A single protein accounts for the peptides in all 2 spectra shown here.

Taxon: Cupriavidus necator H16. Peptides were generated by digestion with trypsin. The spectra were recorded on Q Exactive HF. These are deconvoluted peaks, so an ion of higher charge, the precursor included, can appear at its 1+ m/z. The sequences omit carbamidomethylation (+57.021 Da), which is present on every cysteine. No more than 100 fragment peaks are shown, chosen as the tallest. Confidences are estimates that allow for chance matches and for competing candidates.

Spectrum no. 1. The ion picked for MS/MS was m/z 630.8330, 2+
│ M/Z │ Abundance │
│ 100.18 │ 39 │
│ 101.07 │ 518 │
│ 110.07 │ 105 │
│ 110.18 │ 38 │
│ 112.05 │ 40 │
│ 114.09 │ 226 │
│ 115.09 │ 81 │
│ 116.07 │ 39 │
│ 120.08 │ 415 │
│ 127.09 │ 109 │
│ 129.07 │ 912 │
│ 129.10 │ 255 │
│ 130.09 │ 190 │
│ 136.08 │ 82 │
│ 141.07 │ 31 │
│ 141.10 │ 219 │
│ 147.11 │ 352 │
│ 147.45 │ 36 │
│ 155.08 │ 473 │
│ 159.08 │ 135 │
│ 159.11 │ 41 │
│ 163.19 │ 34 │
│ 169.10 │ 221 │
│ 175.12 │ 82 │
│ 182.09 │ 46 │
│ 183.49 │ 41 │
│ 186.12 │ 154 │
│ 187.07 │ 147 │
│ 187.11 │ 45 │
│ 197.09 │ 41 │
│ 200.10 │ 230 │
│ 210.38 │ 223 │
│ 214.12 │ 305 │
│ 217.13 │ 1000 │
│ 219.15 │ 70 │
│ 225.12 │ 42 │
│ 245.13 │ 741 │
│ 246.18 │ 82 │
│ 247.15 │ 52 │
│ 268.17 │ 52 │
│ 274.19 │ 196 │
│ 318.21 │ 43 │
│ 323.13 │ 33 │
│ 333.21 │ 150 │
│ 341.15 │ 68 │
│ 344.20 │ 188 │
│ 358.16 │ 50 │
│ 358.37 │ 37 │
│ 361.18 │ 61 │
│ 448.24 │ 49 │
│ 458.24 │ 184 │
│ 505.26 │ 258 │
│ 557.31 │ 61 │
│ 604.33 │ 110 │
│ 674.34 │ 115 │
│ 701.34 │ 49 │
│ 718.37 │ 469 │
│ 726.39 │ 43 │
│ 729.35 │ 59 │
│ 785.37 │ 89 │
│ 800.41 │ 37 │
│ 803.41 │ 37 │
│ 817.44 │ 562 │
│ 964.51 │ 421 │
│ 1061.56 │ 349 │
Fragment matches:
* 101.07 = a2
* 120.08 = imm(F)
* 129.07 = b2
* 129.10 = y1-H2O
* 130.09 = y1-NH3
* 141.10 = internal AP-CO
* 147.11 = y1
* 159.11 = internal SV-CO
* 169.10 = internal AP
* 182.09 = b3-H2O
* 186.12 = internal VN-CO
* 187.11 = internal SV
* 200.10 = b3
* 214.12 = internal VN
* 217.13 = internal PF-CO
* 245.13 = internal PF
* 246.18 = y2
* 333.21 = y3
* 344.20 = internal PFV
* 361.18 = internal FVN
* 448.24 = y4
* 458.24 = internal PFVN
* 505.26 = y5
* 557.31 = internal PFVNV
* 604.33 = y6
* 701.34 = y7-NH3
* 718.37 = y7
* 800.41 = y8-NH3
* 817.44 = y8
* 964.51 = y9
* 1061.56 = y10
Best candidate: GAAPFVNVGDSVK - secure

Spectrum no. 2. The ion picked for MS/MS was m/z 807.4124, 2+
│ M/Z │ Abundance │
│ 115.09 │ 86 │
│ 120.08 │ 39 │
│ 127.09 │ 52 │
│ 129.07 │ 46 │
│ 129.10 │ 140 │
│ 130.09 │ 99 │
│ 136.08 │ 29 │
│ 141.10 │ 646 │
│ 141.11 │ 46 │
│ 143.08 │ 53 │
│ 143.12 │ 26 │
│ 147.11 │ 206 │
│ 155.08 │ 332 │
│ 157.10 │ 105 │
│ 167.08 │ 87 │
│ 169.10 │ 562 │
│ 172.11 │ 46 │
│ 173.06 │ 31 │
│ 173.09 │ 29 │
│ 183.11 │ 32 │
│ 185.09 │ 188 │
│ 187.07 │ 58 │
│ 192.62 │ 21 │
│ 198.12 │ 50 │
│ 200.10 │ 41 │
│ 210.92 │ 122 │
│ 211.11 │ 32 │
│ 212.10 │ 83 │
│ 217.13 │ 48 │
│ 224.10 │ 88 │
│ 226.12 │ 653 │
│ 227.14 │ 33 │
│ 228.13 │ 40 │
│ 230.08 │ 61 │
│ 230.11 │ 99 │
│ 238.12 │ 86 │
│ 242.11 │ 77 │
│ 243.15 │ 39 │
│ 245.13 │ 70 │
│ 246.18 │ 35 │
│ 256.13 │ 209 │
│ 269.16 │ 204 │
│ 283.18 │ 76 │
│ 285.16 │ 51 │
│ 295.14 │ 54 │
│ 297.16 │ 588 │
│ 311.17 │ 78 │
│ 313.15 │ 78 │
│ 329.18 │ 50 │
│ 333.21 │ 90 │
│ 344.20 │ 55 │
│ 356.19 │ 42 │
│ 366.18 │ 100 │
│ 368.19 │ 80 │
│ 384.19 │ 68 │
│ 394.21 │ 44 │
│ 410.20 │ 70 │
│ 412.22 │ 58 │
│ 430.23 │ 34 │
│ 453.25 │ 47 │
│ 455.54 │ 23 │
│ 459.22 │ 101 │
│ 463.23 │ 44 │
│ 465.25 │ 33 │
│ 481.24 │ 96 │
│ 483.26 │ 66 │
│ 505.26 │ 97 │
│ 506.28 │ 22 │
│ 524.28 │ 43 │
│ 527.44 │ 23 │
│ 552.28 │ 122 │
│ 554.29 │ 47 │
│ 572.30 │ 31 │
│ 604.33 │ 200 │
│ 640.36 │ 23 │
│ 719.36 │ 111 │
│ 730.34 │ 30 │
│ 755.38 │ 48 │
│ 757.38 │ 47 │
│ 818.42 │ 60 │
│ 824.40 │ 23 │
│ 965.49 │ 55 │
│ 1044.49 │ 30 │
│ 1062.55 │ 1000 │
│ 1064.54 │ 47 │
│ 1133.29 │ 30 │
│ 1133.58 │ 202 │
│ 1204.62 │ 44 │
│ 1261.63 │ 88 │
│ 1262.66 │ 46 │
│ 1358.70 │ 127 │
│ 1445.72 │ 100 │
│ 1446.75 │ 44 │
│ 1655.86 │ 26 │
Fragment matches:
* 115.09 = internal AA-CO
* 120.08 = imm(F)
* 127.09 = internal PG-CO
* 129.07 = internal GA
* 129.10 = y1-H2O
* 130.09 = y1-NH3
* 141.10 = a2
* 143.08 = internal AA
* 147.11 = y1
* 155.08 = internal PG
* 157.10 = internal VG
* 167.08 = internal PS-H2O
* 169.10 = b2
* 173.06 = internal GD
* 185.09 = internal PS
* 200.10 = internal GAA
* 217.13 = internal PF-CO
* 224.10 = internal SPG-H2O
* 226.12 = internal PGA
* 228.13 = a3
* 238.12 = b3-H2O
* 242.11 = internal SPG
* 245.13 = internal PF
* 246.18 = y2
* 256.13 = b3
* 297.16 = internal PGAA
* 313.15 = internal SPGA
* 333.21 = y3
* 344.20 = internal PFV
* 394.21 = internal PGAAP
* 410.20 = b5
* 430.23 = y4-H2O
* 453.25 = a6
* 459.22 = internal PFVN[+0.9840]
* 463.23 = b6-H2O
* 481.24 = b6
* 483.26 = y9^2
* 505.26 = y5
* 524.28 = a7
* 552.28 = b7
* 604.33 = y6
* 719.36 = y7
* 818.42 = y8
* 965.49 = y9
* 1062.55 = y10
* 1133.58 = y11
* 1204.62 = y12
* 1261.63 = y13
* 1358.70 = y14
* 1445.72 = y15
Best candidate: APSPGAAPFVN[+0.9840]VGDSVK - secure

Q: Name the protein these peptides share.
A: Biotin carboxyl carrier protein of acetyl-CoA carboxylase (accB, Q0K6X5).

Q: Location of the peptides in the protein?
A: APSPGAAPFVNVGDSVK (93-109), GAAPFVNVGDSVK (97-109).

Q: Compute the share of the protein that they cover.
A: Coverage = 17/155 residues = 11%.